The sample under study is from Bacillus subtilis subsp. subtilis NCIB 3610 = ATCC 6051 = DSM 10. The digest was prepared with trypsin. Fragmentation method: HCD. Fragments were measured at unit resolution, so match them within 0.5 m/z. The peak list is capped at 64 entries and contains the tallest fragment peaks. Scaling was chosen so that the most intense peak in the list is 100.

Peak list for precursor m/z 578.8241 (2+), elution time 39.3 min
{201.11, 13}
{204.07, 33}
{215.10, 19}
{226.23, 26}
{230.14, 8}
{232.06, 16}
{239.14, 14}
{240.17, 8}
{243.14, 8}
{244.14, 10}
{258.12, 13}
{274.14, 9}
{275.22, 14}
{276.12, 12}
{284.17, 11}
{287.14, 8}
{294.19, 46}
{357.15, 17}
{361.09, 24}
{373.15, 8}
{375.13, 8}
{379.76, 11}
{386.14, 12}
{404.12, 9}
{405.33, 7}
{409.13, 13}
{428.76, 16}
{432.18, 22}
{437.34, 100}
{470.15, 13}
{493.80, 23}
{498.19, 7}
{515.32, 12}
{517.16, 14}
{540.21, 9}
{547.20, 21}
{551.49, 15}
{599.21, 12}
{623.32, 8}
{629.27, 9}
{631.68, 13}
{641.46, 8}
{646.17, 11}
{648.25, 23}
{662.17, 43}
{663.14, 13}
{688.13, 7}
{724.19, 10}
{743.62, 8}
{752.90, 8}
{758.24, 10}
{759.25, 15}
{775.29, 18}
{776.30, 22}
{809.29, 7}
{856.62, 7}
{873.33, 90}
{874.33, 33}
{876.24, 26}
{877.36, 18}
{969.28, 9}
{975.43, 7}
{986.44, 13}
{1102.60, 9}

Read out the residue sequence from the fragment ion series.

With a charge of 2+, the precursor at m/z 578.8241 amounts to 1155.634 Da as a neutral molecule.

y series from the C-terminal end, starting value H2O + H+ (19.018):
y2 275.22: +256.20 = a mass that would fit K/Q + K/Q
y3 404.12: +128.90 = E
y4 517.16: +113.04 = L/I
y5 648.25: +131.09 = M
y6 776.30: +128.05 = K/Q
y7 873.33: +97.03 = P
y8 986.44: +113.11 = L/I
Last y -> MH+ (whole peptide): 170.20 = a gap consistent with A + V, or G + L/I

Result: [gap 170.20]LP(K/Q)MLE[gap 256.20], incomplete where a mass is shown. Each L may be isoleucine.

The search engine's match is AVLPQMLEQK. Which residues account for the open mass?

Gap 170.20 -> AV (170.106)
Gap 256.20 -> QK (256.154)
The whole peptide comes to 1155.632 Da, against 1155.634 measured.

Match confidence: very strong
Fragment annotation:
- 275.22: y2
- 284.17: b3
- 386.14: y3-18
- 404.12: y3
- 437.34: y7^2+
- 493.80: y8^2+
- 517.16: y4
- 623.32: b6-17
- 648.25: y5
- 759.25: y6-17
- 776.30: y6
- 873.33: y7
- 874.33: y7 isotope
- 986.44: y8